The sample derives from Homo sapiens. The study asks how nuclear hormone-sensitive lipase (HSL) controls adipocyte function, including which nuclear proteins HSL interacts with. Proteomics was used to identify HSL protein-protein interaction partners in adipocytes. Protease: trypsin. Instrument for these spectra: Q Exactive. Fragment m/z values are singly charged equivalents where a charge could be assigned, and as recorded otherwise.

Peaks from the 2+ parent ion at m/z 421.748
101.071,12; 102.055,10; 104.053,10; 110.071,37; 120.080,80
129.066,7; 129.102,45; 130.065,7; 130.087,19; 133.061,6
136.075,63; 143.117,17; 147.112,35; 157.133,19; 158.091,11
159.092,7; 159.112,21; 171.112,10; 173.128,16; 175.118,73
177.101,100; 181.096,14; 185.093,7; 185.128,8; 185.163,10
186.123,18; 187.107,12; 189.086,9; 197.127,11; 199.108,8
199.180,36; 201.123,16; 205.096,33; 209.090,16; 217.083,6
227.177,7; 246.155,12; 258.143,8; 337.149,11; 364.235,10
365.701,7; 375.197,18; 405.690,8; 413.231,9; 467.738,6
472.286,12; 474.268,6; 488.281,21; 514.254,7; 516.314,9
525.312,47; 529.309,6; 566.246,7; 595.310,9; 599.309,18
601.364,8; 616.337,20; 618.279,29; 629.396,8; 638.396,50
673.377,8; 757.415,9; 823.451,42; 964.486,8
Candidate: GFLLHQK [more likely than not, 80%]
Observed mass: 841.481 Da
Peak annotations:
101.071,12 (Imm-Q); 102.055,10 (?); 104.053,10 (?); 110.071,37 (Imm-H); 120.080,80 (Imm-F)
129.066,7 (?); 129.102,45 (y1-H2O); 130.065,7 (?); 130.087,19 (y1-NH3); 133.061,6 (?)
136.075,63 (?); 143.117,17 (?); 147.112,35 (y1); 157.133,19 (?); 158.091,11 (?)
159.092,7 (?); 159.112,21 (?); 171.112,10 (?); 173.128,16 (?); 175.118,73 (?)
177.101,100 (a2); 181.096,14 (?); 185.093,7 (?); 185.128,8 (?); 185.163,10 (?)
186.123,18 (?); 187.107,12 (?); 189.086,9 (?); 197.127,11 (?); 199.108,8 (?)
199.180,36 (?); 201.123,16 (?); 205.096,33 (b2); 209.090,16 (?); 217.083,6 (?)
227.177,7 (?); 246.155,12 (?); 258.143,8 (y2-NH3); 337.149,11 (?); 364.235,10 (int. LLH)
365.701,7 (?); 375.197,18 (?); 405.690,8 (?); 413.231,9 (p-NH3(2+)); 467.738,6 (?)
472.286,12 (?); 474.268,6 (?); 488.281,21 (?); 514.254,7 (?); 516.314,9 (?)
525.312,47 (y4); 529.309,6 (?); 566.246,7 (?); 595.310,9 (?); 599.309,18 (?)
601.364,8 (?); 616.337,20 (?); 618.279,29 (?); 629.396,8 (?); 638.396,50 (y5)
673.377,8 (?); 757.415,9 (?); 823.451,42 (?); 964.486,8 (?)